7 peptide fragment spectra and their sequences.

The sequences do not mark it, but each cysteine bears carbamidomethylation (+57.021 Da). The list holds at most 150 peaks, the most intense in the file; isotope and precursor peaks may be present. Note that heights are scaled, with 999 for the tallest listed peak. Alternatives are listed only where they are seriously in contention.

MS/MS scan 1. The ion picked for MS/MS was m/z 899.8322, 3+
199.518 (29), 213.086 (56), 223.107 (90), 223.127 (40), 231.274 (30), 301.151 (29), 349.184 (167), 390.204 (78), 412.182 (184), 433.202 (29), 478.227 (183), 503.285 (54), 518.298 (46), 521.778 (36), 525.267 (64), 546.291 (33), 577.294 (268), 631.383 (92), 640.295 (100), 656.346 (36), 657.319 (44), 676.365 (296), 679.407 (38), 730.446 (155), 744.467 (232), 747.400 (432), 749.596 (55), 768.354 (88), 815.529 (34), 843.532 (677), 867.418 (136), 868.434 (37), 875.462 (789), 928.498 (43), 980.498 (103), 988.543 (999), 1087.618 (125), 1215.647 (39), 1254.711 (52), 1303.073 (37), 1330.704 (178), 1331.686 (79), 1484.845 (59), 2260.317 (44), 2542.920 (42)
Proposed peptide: IKFEILVPDAQLDQVIQAVVESSR, 99%
Calculated mass: 2696.4749 Da; Precursor error: -0.0 ppm; Share of listed intensity explained: 79%; Source protein: Nitrogen regulatory protein P-II (glnB, A0A060HHF7)
Labelled peaks: 988.543 [y9]; 875.462 [y8]; 843.532 [b7]; 747.400 [y7]; 676.365 [y6]; 577.294 [y5]; 744.467 [b6]; 412.182 [int(PDAQ)]; 478.227 [y4]; 1330.704 [y12]; 349.184 [y3]; 1087.618 [y10]; 640.295 [int(PDAQLD)]; 631.383 [b5]; 390.204 [int(FEI)]; 525.267 [int(PDAQL)]; 213.086 [int(PD)]; 503.285 [int(FEIL)]; 1254.711 [b11]; 518.298 [b4]

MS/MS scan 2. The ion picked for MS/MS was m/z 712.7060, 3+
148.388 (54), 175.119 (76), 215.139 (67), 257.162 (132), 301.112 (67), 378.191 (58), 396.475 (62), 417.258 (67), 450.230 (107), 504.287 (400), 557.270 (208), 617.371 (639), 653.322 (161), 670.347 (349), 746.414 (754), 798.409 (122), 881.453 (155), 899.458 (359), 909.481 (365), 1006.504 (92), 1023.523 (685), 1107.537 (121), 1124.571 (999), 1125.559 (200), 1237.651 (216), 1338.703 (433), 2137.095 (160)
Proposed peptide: KQDANLQTLTNYEISKNR, 99%
Calculated mass: 2135.0971 Da; Precursor error: -0.4 ppm; Share of listed intensity explained: 92%; Source protein: Threonine--tRNA ligase (thrS, A0A060HL75)
Labelled peaks: 1124.571 [y9]; 746.414 [y6]; 1023.523 [y8]; 617.371 [y5]; 1338.703 [y11]; 504.287 [y4]; 909.481 [y7]; 899.458 [b8]; 670.347 [b6]; 1237.651 [y10]; 557.270 [b5]; 653.322 [b6-NH3]; 881.453 [b8-H2O]; 257.162 [b2]; 798.409 [b7]; 1107.537 [y9-NH3]; 450.230 [b8^2]; 1006.504 [y8-NH3]; 175.119 [y1]; 215.139 [int(TL)]; 301.112 [int(DAN)]; 417.258 [y3]

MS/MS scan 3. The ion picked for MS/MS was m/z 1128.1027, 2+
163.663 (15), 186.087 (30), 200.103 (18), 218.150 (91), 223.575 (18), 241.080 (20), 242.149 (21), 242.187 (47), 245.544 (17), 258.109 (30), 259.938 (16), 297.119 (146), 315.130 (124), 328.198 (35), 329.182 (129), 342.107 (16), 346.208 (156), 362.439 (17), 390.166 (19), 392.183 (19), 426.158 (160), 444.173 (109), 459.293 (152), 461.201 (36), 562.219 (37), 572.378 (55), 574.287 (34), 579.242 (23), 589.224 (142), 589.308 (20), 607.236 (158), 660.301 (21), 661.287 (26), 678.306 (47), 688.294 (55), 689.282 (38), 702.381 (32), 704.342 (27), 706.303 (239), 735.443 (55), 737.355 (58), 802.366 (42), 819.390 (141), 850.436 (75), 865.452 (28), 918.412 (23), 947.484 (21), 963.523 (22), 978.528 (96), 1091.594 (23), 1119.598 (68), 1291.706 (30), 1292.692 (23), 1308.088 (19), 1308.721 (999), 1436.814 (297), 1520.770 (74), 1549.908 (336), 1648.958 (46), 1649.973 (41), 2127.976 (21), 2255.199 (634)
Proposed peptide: EGQEYVLKPYEALYLLQAK, 99%
Calculated mass: 2254.1885 Da; Precursor error: +1.0 ppm; Share of listed intensity explained: 89%; Source protein: Putative tRNA-splicing endonuclease (endA1, A0A060HLT4)
Labelled peaks: 1308.721 [y11]; 2255.199 [precursor]; 1549.908 [y13]; 1436.814 [y12]; 706.303 [b6]; 426.158 [b4-H2O]; 607.236 [b5]; 346.208 [y3]; 459.293 [y4]; 297.119 [b3-H2O]; 589.224 [b5-H2O]; 819.390 [b7]; 329.182 [y3-NH3]; 315.130 [b3]; 444.173 [b4]; 218.150 [y2]; 1520.770 [b13]; 1119.598 [precursor-NH3^2]; 737.355 [int(PYEALY)]; 688.294 [b6-H2O]; 572.378 [y5]; 735.443 [y6]; 242.187 [int(LK)]; 678.306 [a6]; 1648.958 [y14]; 802.366 [b7-NH3]; 1649.973 [y14 iso1]; 689.282 [b6-NH3]; 461.201 [int(PYEA)]; 328.198 [y3-H2O]; 574.287 [int(PYEAL)]; 1291.706 [y11-NH3]; 258.109 [int(QE)]; 186.087 [int(GQ)]; 704.342 [b12^2]; 579.242 [a5]; 947.484 [b8]; 242.149 [int(LQ)]; 390.166 [int(PYE)]; 392.183 [int(EYV)]; 200.103 [int(QA)]

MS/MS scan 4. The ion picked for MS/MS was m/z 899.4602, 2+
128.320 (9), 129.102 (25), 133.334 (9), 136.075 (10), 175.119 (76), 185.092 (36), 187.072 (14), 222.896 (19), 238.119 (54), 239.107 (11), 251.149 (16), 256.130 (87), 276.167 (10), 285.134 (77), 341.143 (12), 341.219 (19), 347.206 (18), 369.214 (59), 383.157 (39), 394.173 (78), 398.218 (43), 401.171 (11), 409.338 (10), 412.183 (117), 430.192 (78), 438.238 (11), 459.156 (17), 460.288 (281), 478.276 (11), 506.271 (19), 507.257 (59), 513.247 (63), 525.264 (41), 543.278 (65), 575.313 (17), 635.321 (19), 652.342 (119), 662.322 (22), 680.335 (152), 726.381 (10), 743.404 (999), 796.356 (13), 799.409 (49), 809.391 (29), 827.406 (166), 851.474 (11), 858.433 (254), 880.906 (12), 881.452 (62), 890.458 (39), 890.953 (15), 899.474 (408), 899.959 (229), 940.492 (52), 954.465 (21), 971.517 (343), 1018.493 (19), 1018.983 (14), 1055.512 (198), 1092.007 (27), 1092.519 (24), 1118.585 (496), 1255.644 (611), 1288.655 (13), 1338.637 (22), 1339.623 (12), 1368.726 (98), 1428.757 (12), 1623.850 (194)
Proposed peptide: SSPSALHFIDPADIATR, 99%
Calculated mass: 1796.9057 Da; Precursor error: +0.1 ppm; Share of listed intensity explained: 80%; Source protein: PfkB family carbohydrate kinase (NVIE_024230, A0A060HMH5)
Labelled peaks: 743.404 [y7]; 1255.644 [y11]; 1118.585 [y10]; 971.517 [y9]; 460.288 [y4]; 858.433 [y8]; 1055.512 [b10]; 1623.850 [y15]; 827.406 [b8]; 680.335 [b7]; 652.342 [a7]; 412.183 [b5-H2O]; 1368.726 [y12]; 256.130 [int(PSA)]; 430.192 [b5]; 285.134 [int(HF)]; 175.119 [y1]; 543.278 [b6]; 513.247 [int(HFID)]; 369.214 [int(PSAL)]; 238.119 [int(PSA-H2O)]; 940.492 [b9]; 799.409 [a8]; 398.218 [int(LHF)]; 525.264 [b6-H2O]; 890.458 [precursor-H2O^2]; 185.092 [int(SP)]; 809.391 [b8-H2O]; 662.322 [b7-H2O]; 1338.637 [b13]; 506.271 [int(PSALH)]; 347.206 [y3]; 575.313 [y5]; 251.149 [int(LH)]; 890.953 [precursor-H2O^2 iso1]; 187.072 [int(AD)]; 341.143 [b4-H2O]; 276.167 [y2]; 726.381 [y7-NH3]

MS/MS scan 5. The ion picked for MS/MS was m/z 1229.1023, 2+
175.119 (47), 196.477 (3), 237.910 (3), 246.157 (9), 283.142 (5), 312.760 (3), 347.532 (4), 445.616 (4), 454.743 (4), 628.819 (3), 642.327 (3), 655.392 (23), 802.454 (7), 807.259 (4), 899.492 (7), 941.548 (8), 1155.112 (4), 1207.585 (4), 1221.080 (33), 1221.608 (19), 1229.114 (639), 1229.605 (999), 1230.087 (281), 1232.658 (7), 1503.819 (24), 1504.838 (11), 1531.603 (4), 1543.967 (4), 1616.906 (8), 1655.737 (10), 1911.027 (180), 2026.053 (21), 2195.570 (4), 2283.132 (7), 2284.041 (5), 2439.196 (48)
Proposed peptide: MNGEDNYLGTLYQRFPVNVAR, 90%
Calculated mass: 2456.1907 Da; Precursor error: -0.3 ppm; Share of listed intensity explained: 14%; Source protein: Acetylornithine and succinylornithine aminotransferase (argD1, A0A060HL43)
Labelled peaks: 1911.027 [y16]; 175.119 [y1]; 1503.819 [y13-NH3]; 655.392 [y6]; 2026.053 [y17]; 1655.737 [b14]; 246.157 [y2]; 1616.906 [y14-NH3]; 802.454 [y7]; 1232.658 [y10-NH3]; 807.259 [b7-NH3]

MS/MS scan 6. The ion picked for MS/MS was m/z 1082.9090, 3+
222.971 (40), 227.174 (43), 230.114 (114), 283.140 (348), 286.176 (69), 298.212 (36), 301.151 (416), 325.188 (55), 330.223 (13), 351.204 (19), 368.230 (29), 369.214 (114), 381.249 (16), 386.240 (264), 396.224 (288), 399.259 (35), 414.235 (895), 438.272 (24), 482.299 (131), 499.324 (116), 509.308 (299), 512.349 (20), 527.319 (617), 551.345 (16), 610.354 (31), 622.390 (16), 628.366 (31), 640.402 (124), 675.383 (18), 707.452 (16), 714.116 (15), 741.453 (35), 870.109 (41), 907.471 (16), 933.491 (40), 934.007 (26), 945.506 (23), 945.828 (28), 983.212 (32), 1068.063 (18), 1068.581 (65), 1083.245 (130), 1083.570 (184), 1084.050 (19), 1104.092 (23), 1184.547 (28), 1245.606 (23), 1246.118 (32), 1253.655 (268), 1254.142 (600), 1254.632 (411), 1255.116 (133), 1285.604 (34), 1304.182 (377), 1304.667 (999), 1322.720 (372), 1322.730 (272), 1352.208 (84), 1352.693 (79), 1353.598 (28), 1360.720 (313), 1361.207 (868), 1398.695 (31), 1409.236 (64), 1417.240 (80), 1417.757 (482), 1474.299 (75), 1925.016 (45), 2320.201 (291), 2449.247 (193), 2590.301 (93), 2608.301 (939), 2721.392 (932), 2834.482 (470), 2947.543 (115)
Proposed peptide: GATALIITGENAGNVGKIEDFREGLFSLPTR, 90%
Calculated mass: 3245.7044 Da; Precursor error: +0.2 ppm; Share of listed intensity explained: 40%; Source protein: Small ribosomal subunit protein eS4 (rps4e, A0A060HNA0)
Labelled peaks: 414.235 [b5]; 527.319 [b6]; 301.151 [b4]; 1322.720 [y11]; 283.140 [b4-H2O]; 1360.720 [y25^2]; 509.308 [b6-H2O]; 2320.201 [y21]; 396.224 [b5-H2O]; 1253.655 [y23^2]; 386.240 [a5]; 2449.247 [y22]; 640.402 [b7]; 499.324 [a6]; 230.114 [b3]; 2590.301 [y24-NH3]; 1352.208 [y25-NH3^2]; 1417.240 [y26^2]; 286.176 [int(TAL)]; 1925.016 [b20]; 227.174 [int(LI)]; 298.212 [int(ALI)]; 399.259 [int(TALI)]; 741.453 [b8]; 1068.063 [y19^2]; 622.390 [b7-H2O]

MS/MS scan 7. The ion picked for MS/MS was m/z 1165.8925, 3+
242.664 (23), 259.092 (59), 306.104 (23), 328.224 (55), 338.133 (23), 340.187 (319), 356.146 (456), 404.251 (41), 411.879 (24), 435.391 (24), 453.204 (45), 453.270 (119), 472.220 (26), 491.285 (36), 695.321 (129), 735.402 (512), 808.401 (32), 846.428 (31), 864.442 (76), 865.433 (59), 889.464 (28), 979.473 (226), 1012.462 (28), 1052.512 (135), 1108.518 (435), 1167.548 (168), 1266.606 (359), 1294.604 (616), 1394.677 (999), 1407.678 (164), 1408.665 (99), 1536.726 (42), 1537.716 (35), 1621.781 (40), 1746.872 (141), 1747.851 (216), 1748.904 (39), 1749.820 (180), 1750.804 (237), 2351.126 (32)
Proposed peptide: TLLFYNHYDVQPEEPLELWEDEPFSGTVK, 99%
Calculated mass: 3494.6558 Da; Precursor error: -0.0 ppm; Share of listed intensity explained: 85%; Source protein: Putative peptidase M20 (NVIE_028190, A0A060HNP7)
Labelled peaks: 1394.677 [b11]; 1294.604 [y11]; 735.402 [y7]; 356.146 [int(PEE)]; 1108.518 [y10]; 1266.606 [b10]; 340.187 [int(EPL)]; 979.473 [y9]; 1749.820 [b14]; 1167.548 [b9]; 1407.678 [y12]; 1746.872 [y15]; 1052.512 [b8]; 695.321 [int(PEEPLE)]; 453.270 [int(PLEL)]; 864.442 [y8]; 259.092 [int(EE)]; 865.433 [y15-NH3^2]; 328.224 [b3]; 1536.726 [y13]; 404.251 [y4]; 491.285 [y5]; 846.428 [y8-H2O]; 889.464 [b7]; 338.133 [int(PEE-H2O)]

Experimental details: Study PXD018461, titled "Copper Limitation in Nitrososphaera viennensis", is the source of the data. Sample from Nitrososphaera viennensis EN76. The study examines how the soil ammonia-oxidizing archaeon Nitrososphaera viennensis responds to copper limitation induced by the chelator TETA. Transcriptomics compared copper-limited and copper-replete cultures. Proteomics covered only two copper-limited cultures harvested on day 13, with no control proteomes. Cleaved with trypsin. What were the spectra measured on? Q Exactive Plus. Fragment peaks have been charge-reduced to 1+ wherever their charge could be determined.